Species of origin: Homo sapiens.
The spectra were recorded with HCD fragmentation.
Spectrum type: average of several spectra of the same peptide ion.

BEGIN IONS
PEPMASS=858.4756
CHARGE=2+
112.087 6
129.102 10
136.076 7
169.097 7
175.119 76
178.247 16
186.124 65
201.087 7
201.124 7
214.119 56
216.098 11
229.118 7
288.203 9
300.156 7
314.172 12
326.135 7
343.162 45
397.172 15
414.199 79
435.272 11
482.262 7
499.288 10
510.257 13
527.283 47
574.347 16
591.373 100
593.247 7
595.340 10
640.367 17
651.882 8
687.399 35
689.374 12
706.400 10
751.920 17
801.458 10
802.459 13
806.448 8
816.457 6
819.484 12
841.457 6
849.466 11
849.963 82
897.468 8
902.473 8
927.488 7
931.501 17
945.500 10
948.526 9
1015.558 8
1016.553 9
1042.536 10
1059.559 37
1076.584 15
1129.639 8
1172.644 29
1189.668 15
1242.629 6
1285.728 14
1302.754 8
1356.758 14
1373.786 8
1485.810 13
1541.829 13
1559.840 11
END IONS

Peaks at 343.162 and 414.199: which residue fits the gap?
Between the peaks lies a gap of 71.037, matching alanine (A), for which the residue mass is 71.037.

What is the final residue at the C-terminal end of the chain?
Arginine, written R.

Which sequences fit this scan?
NVEALIQEIDFLRR
P(correct): 99%
Close rivals: none in contention

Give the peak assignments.
* 112.09 = Imm-R-NH3
* 175.12 = y1
* 186.12 = a2
* 201.09 = internal EA
* 201.12 = internal VE-CO
* 214.12 = b2
* 229.12 = internal VE
* 300.16 = internal VEA
* 314.17 = internal EAL
* 326.14 = b3-NH3
* 343.16 = b3
* 397.17 = b4-NH3
* 414.20 = b4
* 499.29 = a5
* 510.26 = b5-NH3
* 527.28 = b5
* 574.35 = y4-NH3
* 591.37 = y4
* 595.34 = y9²⁺
* 640.37 = b6
* 651.88 = y10²⁺
* 687.40 = y11²⁺
* 689.37 = y5-NH3
* 706.40 = y5
* 751.92 = y12²⁺
* 801.46 = y13²⁺
* 802.46 = y6-NH3
* 819.48 = y6
* 849.47 = precursor-H2O²⁺
* 849.96 = precursor-NH3²⁺
* 897.47 = b8
* 931.50 = y7-NH3
* 948.53 = y7
* 1059.56 = y8-NH3
* 1076.58 = y8
* 1172.64 = y9-NH3
* 1189.67 = y9
* 1285.73 = y10-NH3
* 1302.75 = y10
* 1356.76 = y11-NH3
* 1373.79 = y11
* 1485.81 = y12-NH3
* 1541.83 = b13